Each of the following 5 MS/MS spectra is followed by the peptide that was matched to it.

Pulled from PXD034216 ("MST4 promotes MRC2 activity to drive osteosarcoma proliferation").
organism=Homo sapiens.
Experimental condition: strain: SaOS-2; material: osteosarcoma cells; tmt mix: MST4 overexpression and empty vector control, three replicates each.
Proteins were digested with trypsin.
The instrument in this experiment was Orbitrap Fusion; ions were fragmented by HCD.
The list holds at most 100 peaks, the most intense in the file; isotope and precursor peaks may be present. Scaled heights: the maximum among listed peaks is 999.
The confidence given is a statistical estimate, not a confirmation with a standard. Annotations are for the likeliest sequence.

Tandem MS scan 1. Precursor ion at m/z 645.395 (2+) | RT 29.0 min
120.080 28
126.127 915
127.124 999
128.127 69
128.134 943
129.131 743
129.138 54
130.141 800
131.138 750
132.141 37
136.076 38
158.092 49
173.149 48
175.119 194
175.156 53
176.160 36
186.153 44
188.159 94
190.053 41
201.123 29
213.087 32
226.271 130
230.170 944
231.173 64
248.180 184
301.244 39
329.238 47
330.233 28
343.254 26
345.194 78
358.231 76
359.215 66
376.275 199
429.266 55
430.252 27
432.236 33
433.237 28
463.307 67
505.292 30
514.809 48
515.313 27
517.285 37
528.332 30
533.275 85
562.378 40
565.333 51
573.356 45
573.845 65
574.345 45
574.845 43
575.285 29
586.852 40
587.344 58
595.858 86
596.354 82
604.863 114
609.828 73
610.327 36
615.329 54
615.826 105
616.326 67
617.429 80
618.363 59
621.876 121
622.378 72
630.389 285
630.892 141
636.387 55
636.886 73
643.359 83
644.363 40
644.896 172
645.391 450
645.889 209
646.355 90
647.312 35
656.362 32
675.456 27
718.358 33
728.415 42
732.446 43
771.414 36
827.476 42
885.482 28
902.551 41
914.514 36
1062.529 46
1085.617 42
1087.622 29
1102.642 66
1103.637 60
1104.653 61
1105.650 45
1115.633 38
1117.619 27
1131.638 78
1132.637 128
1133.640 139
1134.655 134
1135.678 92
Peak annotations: 376.275: y1 +K(+229.16); 463.307: y2 +S; 562.378: y3 +V; 675.456: y4 +L; 359.215: b1 +(+229.16)-E; 615.329: b3 +QQ; 728.415: b4 +L; 827.476: b5 +V; 914.514: b6 +S; 636.387: precursor-H2O++; 636.886: precursor-NH3++; 645.391: precursor++; 230.170: tag ion; 126.127: reporter; 127.124: reporter; 128.127: reporter; 128.134: reporter; 129.131: reporter; 129.138: reporter; 130.141: reporter; 131.138: reporter; 132.141: reporter isotope; 231.173: tag ion isotope; 645.889: precursor++ isotope
Plausible peptides: {"(+229.16)-EQQLVSK(+229.16)": 0.90}
Bonds covered: 5 of 6; Protein's organism: Homo sapiens

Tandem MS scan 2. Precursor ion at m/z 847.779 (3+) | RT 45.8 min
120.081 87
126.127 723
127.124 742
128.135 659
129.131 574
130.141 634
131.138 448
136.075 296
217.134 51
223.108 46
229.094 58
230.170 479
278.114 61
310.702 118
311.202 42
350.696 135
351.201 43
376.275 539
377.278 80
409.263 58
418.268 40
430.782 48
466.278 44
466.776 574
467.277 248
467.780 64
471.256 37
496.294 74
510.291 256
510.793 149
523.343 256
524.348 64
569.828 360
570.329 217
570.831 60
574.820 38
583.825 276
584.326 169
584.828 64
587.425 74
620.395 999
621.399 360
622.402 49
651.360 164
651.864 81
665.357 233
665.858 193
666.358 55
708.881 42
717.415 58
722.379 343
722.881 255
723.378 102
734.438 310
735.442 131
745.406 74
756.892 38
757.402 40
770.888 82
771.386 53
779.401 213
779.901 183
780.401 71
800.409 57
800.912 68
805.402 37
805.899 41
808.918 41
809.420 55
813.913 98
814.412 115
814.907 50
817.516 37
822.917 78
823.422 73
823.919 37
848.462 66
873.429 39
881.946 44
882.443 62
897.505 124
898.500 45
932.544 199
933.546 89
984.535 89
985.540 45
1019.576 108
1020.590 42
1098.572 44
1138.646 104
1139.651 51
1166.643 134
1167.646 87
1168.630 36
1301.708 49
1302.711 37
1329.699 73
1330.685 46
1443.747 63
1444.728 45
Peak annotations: 376.275: y1 +K(+229.16); 523.343: y2 +F; 620.395: y3 +P; 310.702: y3++; 734.438: y4 +N; 897.505: y5 +Y; 984.535: y6 +S; 1098.572: y7 +N; 805.402: y11++; 587.425: b1 +(+229.16)-K(+229.16); 817.516: b3 +TE; 409.263: b3++; 932.544: b4 +D; 466.776: b4++; 1019.576: b5 +S; 510.291: b5++; 1166.643: b6 +F; 583.825: b6++; 1329.699: b7 +Y; 665.357: b7++; 1443.747: b8 +N; 722.379: b8++; 779.401: b9++ +N; 822.917: b10++ +S; 717.415: y4-NH3; 574.820: b6-H2O++; 770.888: b9-NH3++; 813.913: b10-H2O++; 1138.646: a6; 1301.708: a7; 229.094: int(NN); 278.114: int(YN); 120.081: imm(F); 136.075: imm(Y); 230.170: tag ion; 126.127: reporter; 127.124: reporter; 128.135: reporter; 129.131: reporter; 130.141: reporter; 131.138: reporter; 311.202: y3++ isotope; 377.278: y1 isotope; 467.277: b4++ isotope; 467.780: b4++ 2nd isotope; 510.793: b5++ isotope; 524.348: y2 isotope; 584.326: b6++ isotope; 584.828: b6++ 2nd isotope; 621.399: y3 isotope; 622.402: y3 2nd isotope; 665.858: b7++ isotope; 666.358: b7++ 2nd isotope; 722.881: b8++ isotope; 723.378: b8++ 2nd isotope; 735.442: y4 isotope; 771.386: b9-NH3++ isotope; 779.901: b9++ isotope; 780.401: b9++ 2nd isotope; 805.899: y11++ isotope; 814.412: b10-H2O++ isotope; 814.907: b10-H2O++ 2nd isotope; 823.422: b10++ isotope; 823.919: b10++ 2nd isotope; 898.500: y5 isotope; 933.546: b4 isotope; 985.540: y6 isotope; 1139.651: a6 isotope; 1167.646: b6 isotope; 1302.711: a7 isotope
Plausible peptides: {"(+229.16)-K(+229.16)TEDSFYNNSYNPFK(+229.16)": 0.99}
Bonds covered: 13 of 14; Protein's organism: Homo sapiens

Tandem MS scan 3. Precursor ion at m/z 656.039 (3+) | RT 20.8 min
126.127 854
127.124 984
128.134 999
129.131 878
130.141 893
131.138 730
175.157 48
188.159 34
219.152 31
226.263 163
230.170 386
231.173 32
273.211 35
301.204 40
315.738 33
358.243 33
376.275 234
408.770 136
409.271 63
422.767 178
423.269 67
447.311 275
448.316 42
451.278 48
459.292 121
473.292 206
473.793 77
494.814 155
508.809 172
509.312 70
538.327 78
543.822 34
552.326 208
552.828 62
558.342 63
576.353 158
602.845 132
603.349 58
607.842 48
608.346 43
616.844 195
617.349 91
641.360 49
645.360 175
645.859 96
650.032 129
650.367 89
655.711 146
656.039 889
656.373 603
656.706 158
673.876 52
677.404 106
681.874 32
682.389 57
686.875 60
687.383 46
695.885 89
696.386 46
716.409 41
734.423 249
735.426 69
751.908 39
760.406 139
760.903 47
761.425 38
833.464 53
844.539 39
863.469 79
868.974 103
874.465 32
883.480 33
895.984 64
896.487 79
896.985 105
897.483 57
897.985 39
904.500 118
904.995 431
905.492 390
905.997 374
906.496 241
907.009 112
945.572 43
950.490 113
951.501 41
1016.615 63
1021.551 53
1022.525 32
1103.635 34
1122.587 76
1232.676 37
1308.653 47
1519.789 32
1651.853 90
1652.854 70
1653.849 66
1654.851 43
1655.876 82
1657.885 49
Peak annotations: 376.275: y1 +K(+229.16); 447.311: y2 +A; 576.353: y3 +E; 677.404: y4 +T; 734.423: y5 +G; 863.469: y6 +E; 950.490: y7 +S; 1021.551: y8 +A; 1122.587: y9 +T; 1308.653: y11 +GE; 833.464: y12++ +K(+229.16); 301.204: b1 +(+229.16)-A; 358.243: b3++ +K(+229.16)G; 844.539: b4 +E; 422.767: b4++; 945.572: b5 +T; 473.292: b5++; 1016.615: b6 +A; 508.809: b6++; 1103.635: b7 +S; 552.326: b7++; 1232.676: b8 +E; 616.844: b8++; 645.360: b9++ +G; 695.885: b10++ +T; 1519.789: b11 +E; 760.406: b11++; 558.342: y3-H2O; 716.409: y5-H2O; 543.822: b7-NH3++; 607.842: b8-H2O++; 686.875: b10-H2O++; 273.211: a1; 650.032: precursor-H2O+++; 656.039: precursor+++; 230.170: tag ion; 126.127: reporter; 127.124: reporter; 128.134: reporter; 129.131: reporter; 130.141: reporter; 131.138: reporter; 231.173: tag ion isotope; 423.269: b4++ isotope; 448.316: y2 isotope; 473.793: b5++ isotope; 509.312: b6++ isotope; 552.828: b7++ isotope; 608.346: b8-H2O++ isotope; 617.349: b8++ isotope; 645.859: b9++ isotope; 650.367: precursor-H2O+++ isotope; 656.373: precursor+++ isotope; 656.706: precursor+++ 2nd isotope; 687.383: b10-H2O++ isotope; 696.386: b10++ isotope; 735.426: y5 isotope; 760.903: b11++ isotope; 951.501: y7 isotope
Plausible peptides: {"(+229.16)-AK(+229.16)GETASEGTEAK(+229.16)": 0.99}
Bonds covered: 12 of 12; Protein's organism: Homo sapiens

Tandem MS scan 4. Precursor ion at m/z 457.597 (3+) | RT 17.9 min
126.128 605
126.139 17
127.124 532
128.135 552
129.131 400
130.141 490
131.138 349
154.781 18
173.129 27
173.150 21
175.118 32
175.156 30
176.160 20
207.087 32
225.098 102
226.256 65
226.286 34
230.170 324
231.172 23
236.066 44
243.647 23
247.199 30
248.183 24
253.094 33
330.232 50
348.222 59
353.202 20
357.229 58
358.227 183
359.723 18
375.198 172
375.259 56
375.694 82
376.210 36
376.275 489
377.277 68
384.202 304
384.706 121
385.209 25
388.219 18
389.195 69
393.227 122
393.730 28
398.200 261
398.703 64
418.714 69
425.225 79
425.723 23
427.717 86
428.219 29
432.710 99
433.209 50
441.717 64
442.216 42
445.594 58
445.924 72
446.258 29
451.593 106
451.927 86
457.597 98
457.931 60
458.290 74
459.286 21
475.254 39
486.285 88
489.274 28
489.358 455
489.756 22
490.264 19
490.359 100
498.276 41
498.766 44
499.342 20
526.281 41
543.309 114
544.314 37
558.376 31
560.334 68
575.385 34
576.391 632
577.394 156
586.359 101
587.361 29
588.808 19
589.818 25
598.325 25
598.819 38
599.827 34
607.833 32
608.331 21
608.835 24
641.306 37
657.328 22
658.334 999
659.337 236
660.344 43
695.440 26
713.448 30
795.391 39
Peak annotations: 376.275: y1 +K(+229.16); 489.358: y2 +L; 576.391: y3 +S; 713.448: y4 +H; 357.229: y4++; 358.227: b1 +(+229.16)-Q; 486.285: b2 +Q; 543.309: b3 +G; 658.334: b4 +D; 795.391: b5 +H; 398.200: b5++; 441.717: b6++ +S; 558.376: y3-H2O; 695.440: y4-H2O; 348.222: y4-H2O++; 498.276: y7-H2O++; 498.766: y7-NH3++; 526.281: b3-NH3; 641.306: b4-NH3; 389.195: b5-H2O++; 432.710: b6-H2O++; 330.232: a1; 451.593: precursor-H2O+++; 457.597: precursor+++; 207.087: int(HS-H2O); 225.098: int(HS); 253.094: int(DH); 230.170: tag ion; 126.128: reporter; 127.124: reporter; 128.135: reporter; 129.131: reporter; 130.141: reporter; 131.138: reporter; 231.172: tag ion isotope; 377.277: y1 isotope; 398.703: b5++ isotope; 433.209: b6-H2O++ isotope; 442.216: b6++ isotope; 451.927: precursor-H2O+++ isotope; 457.931: precursor+++ isotope; 490.359: y2 isotope; 544.314: b3 isotope; 577.394: y3 isotope; 659.337: b4 isotope; 660.344: b4 2nd isotope
Plausible peptides: {"(+229.16)-QQGDHSLK(+229.16)": 0.99}
Bonds covered: 7 of 7; Protein's organism: Homo sapiens

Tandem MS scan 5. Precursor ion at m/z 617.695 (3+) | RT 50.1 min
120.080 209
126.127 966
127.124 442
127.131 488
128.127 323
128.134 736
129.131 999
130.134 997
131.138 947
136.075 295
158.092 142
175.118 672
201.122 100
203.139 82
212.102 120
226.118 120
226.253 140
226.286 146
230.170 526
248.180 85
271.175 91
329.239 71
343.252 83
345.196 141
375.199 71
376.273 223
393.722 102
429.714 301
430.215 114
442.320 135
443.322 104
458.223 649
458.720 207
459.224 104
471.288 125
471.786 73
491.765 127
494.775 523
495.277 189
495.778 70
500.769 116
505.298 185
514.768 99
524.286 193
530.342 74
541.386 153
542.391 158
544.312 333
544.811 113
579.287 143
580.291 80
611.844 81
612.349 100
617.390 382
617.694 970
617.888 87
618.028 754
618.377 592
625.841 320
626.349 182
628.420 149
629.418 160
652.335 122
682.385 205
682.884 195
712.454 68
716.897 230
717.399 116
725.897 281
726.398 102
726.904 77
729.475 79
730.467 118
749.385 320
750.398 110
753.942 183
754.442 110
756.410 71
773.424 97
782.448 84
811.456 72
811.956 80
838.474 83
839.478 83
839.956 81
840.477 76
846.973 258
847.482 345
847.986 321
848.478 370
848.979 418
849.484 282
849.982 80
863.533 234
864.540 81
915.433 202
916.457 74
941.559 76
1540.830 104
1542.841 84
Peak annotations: 175.118: y1 +R; 863.533: y7; 753.942: y11++; 345.196: b1 +(+229.16)-D; 494.775: b5++; 544.312: b6++ +V; 625.841: b7++ +Y; 682.385: b8++ +L; 725.897: b9++ +S; 782.448: b10++ +L; 158.092: y1-NH3; 271.175: y2-NH3; 471.288: y4-NH3; 716.897: b9-H2O++; 617.694: precursor+++; 136.075: imm(Y); 230.170: tag ion; 126.127: reporter; 127.124: reporter; 127.131: reporter; 128.127: reporter; 128.134: reporter; 129.131: reporter; 130.134: reporter; 131.138: reporter; 495.277: b5++ isotope; 495.778: b5++ 2nd isotope; 544.811: b6++ isotope; 618.028: precursor+++ isotope; 682.884: b8++ isotope; 717.399: b9-H2O++ isotope; 726.398: b9++ isotope; 726.904: b9++ 2nd isotope; 754.442: y11++ isotope; 864.540: y7 isotope
Plausible peptides: {"(+229.16)-DGNK(+229.16)DVYLSLLR": 0.99}
Bonds covered: 8 of 11; Protein's organism: Homo sapiens